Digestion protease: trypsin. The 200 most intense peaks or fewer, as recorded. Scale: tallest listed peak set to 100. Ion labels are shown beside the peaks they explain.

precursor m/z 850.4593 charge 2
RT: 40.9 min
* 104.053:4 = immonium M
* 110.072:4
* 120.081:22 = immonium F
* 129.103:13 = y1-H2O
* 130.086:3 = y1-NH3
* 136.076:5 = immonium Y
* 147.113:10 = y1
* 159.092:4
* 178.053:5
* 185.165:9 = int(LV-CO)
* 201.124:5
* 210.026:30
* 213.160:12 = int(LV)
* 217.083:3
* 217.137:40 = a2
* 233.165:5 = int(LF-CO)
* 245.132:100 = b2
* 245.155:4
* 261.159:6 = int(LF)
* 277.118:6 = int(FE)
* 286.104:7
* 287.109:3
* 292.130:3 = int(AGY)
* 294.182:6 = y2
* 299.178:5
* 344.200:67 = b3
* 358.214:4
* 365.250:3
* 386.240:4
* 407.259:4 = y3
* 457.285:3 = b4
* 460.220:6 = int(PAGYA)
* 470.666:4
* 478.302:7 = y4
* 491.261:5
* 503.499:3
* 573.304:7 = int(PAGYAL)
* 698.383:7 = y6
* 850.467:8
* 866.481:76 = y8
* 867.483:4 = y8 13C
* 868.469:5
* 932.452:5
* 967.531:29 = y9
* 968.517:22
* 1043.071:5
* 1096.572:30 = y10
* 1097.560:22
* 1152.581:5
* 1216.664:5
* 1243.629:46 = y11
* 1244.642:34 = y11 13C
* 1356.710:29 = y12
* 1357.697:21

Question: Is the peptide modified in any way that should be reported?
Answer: No modifications to list.

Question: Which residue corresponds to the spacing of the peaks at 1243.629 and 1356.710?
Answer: They sit 113.081 apart, and that matches leucine or isoleucine (L/I) (residue mass 113.084).

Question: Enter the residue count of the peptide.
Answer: Residues: 15.

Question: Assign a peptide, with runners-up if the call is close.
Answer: MLVLFETPAGYALFK (prob. 0.99)

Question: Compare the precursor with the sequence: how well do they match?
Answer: The mass error is -0.9 ppm, as the calculated m/z is 850.4600.

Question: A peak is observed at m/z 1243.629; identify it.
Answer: The peak at m/z 1243.629 is assigned to y11, which represents the last 11 residues (FETPAGYALFK), charge 1+.

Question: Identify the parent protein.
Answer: Nucleolar protein 58 (ACA1_194930, L8H7G0), residues 1 to 15.

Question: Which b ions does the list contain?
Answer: b2, b3 and b4.